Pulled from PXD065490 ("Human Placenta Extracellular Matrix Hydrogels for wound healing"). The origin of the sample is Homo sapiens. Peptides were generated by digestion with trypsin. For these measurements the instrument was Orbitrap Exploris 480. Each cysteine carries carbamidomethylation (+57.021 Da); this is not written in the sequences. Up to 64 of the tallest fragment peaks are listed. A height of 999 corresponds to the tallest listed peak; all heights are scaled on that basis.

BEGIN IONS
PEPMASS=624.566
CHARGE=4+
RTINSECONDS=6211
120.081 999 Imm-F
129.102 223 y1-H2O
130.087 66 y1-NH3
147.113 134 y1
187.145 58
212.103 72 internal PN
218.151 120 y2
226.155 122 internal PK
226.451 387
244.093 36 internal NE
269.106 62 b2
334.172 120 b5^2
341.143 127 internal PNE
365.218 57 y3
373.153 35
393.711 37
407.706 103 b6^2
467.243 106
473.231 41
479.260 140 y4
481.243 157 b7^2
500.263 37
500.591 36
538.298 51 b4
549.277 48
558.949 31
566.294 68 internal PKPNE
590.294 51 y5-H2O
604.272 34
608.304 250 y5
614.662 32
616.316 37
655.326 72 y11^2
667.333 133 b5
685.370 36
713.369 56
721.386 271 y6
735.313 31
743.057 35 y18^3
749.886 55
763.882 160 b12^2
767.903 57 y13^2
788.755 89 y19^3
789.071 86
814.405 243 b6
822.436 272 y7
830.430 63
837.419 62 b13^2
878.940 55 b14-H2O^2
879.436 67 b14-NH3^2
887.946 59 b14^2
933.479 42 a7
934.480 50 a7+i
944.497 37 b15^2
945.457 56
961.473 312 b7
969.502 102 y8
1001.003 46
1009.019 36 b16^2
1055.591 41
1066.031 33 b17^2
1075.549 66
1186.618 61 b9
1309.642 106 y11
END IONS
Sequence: MHRLEFFPKPNEFTLENFAK, probability 90%
Modified residues: none
Elemental formula: C117H171N29O30S
Theoretical neutral mass: 2494.2467 Da
Explained intensity: 78%
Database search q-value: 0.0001
Species: Homo sapiens
Order taken from the database: R3-L4, P8-K9, P10-E12